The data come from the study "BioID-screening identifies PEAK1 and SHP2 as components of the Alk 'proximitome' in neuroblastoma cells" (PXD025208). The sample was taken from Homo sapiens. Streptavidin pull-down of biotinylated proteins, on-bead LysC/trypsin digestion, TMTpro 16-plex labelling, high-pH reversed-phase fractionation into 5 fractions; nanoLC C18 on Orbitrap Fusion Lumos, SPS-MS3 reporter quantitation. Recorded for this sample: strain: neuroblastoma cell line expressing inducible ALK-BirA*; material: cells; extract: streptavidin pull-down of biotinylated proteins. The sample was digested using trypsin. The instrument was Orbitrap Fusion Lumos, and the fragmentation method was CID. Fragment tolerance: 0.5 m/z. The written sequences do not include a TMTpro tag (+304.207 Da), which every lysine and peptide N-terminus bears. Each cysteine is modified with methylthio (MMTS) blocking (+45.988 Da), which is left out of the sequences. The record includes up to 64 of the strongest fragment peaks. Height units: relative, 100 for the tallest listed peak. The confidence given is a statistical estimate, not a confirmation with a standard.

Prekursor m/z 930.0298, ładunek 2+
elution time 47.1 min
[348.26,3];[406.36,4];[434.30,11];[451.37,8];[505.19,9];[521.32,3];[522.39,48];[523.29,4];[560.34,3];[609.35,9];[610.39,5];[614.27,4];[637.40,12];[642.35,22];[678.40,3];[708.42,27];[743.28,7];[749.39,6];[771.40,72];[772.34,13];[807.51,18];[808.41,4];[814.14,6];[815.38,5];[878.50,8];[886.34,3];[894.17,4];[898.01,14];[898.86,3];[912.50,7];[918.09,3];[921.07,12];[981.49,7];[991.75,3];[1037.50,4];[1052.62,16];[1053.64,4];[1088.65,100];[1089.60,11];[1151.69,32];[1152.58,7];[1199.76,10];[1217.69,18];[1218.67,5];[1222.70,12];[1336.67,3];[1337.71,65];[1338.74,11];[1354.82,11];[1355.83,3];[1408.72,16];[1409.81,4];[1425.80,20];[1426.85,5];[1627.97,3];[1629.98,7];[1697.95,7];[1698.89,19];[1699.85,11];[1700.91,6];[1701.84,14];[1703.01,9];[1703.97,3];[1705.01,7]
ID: EAHEPLAVADAK, 0.99
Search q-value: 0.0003; From protein: Nucleolar protein 58 (NOP58, Q9Y2X3); Location: 82-93; Order taken from the database: none
Ion assignments:
- a1, 406.36
- b1, 434.30
- y1, 451.37
- b2, 505.19
- y2, 522.39
- y2+i, 523.29
- y9²⁺, 609.35
- a3, 614.27
- y3, 637.40
- b3, 642.35
- y4, 708.42
- b4, 771.40
- b4+i, 772.34
- y5, 807.51
- y5+i, 808.41
- y6, 878.50
- prec-H2O²⁺, 921.07
- b6, 981.49
- y7, 991.75
- b7, 1052.62
- b7+i, 1053.64
- y8, 1088.65
- y8+i, 1089.60
- b8, 1151.69
- b8+i, 1152.58
- y9-H2O, 1199.76
- y9, 1217.69
- y9+i, 1218.67
- b9, 1222.70
- y10-H2O, 1336.67
- b10, 1337.71
- b10+i, 1338.74
- y10, 1354.82
- y10+i, 1355.83
- b11, 1408.72
- b11+i, 1409.81
- y11, 1425.80
- y11+i, 1426.85